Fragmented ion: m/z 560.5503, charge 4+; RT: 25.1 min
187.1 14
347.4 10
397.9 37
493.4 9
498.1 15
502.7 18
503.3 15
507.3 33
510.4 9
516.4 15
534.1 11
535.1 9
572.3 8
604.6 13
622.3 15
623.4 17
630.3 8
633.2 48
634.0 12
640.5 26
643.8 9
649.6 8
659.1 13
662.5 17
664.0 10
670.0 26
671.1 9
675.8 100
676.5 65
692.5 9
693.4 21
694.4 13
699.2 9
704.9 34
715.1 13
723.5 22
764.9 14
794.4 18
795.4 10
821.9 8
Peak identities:
ion	m/z
y19 3+	675.8
y18 3+	633.2
y7 2+	397.9
b10-H2O 2+	507.3
y12 2+	640.5
b14 2+	723.5
y6	693.4
y7	794.4
b12 2+	623.4
y5	622.3
b10 2+ or b15 3+	516.4
a2	187.1
b15-H2O 2+	764.9
b13 2+	659.1
y7 13C	795.4
y4	493.4
b6	630.3
Best match: TLKGETTTKAVDAETAEKAFK (prob. 0.99)
Mods: none; Calculated monoisotopic mass: 2238.1743 Da; Matched intensity: 55%; Bonds covered: 10 of 20; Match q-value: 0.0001; Neutral mass: 2238.172 Da

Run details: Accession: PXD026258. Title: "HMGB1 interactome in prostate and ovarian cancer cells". The biological material was derived from Homo sapiens. Sample conditions: material: cancer cells. The proteins had been digested by trypsin. Fragmentation: CID; instrument: LTQ Orbitrap Velos. Fragments were measured at unit resolution, so match them within 0.5 m/z.